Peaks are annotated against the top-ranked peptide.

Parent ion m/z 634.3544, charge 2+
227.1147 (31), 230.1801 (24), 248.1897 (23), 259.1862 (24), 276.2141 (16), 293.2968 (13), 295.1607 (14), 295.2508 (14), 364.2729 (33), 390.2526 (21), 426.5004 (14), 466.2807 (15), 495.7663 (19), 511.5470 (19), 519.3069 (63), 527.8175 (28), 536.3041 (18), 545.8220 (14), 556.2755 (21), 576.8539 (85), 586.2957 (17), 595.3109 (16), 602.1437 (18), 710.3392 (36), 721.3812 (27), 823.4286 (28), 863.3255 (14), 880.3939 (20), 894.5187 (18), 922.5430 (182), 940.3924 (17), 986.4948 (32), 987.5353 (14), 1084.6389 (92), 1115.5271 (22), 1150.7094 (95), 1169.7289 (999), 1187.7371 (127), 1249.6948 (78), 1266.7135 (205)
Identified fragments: 248.1897 = y2+ | 276.2141 = b2+ | 390.2526 = b3+ | 230.1801 = y2-H2O+ | 894.5187 = y8-H3PO4+ | 259.1862 = b2-NH3+ | 922.5430 = b8-H3PO4+
Possible peptides:
1. IR[+6.0201]NPFR[+6.0201]GS[+79.9663]PK[+4.0251]: uncertain

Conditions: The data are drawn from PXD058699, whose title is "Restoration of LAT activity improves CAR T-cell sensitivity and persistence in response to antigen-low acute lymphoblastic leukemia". This sample is of Homo sapiens origin. Protease for the digest: trypsin. The instrument in this experiment was Q Exactive HF-X. The software merged each recognised isotope cluster into one peak at charge 1.